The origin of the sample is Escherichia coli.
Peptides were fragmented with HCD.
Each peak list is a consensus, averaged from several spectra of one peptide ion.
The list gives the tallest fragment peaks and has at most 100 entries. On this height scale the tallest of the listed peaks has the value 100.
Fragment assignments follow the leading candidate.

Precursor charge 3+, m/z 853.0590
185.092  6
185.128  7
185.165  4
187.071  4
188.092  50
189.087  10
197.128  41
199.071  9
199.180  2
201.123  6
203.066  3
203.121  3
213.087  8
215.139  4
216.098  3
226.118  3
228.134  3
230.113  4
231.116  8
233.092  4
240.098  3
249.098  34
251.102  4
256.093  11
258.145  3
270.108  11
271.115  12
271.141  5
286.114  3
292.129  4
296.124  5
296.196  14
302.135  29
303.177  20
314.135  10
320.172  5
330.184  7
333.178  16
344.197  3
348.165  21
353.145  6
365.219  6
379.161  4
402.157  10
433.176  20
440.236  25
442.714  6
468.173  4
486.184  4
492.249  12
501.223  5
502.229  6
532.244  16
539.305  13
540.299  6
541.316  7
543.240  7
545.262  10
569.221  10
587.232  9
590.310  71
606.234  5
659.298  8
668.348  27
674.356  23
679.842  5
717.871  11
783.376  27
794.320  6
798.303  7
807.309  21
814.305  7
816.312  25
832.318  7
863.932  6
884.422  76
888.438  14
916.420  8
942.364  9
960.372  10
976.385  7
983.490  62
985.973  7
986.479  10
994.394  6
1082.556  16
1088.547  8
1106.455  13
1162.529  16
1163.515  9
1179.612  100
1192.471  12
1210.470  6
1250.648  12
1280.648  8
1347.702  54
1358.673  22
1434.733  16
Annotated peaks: SP internal 185.092, a2 189.087, PV internal 197.128, b2-H2O 199.071, VT internal 201.123, PN[Deamidated] internal 213.087, TGG internal 216.098, YS-H2O internal 233.092, YS internal 251.102, b3-H2O 256.093, GPN[Deamidated] internal 270.108, GAY internal 292.129, PN[Deamidated]T-H2O internal 296.124, PVV internal 296.196, y2 303.177, PN[Deamidated]T internal 314.135, b4-H2O 353.145, PAPV internal 365.219, GAYS internal 379.161, y3 440.236, y7++ 442.714, b5-H2O 468.173, b5 486.184, y8++ 492.249, y4 539.305, y4 13C 540.299, b6-H2O 569.221, b6 587.232, y10++ 590.310, y5 668.348, y12++ 674.356, y13++ 717.871, y6 783.376, b9-H2O 814.305, b9 832.318, y7 884.422, b11-H2O 942.364, b11 960.372, y8 983.490, y19++ 985.973, y19++ 13C 986.479, y9 1082.556, y23-NH3++ 1162.529, y10 1179.612, b13 1210.470, y11 1250.648, y12 1347.702, y13 1434.733
Call: DTGPN[Deamidated]TGGMGAYSPAPVVTDEVHQR
Confidence in the match: confident, 99%
Modifications: deamidation on N5 | Formula: C107H165N31O40S | Backbone bonds with an ion: 16 of 24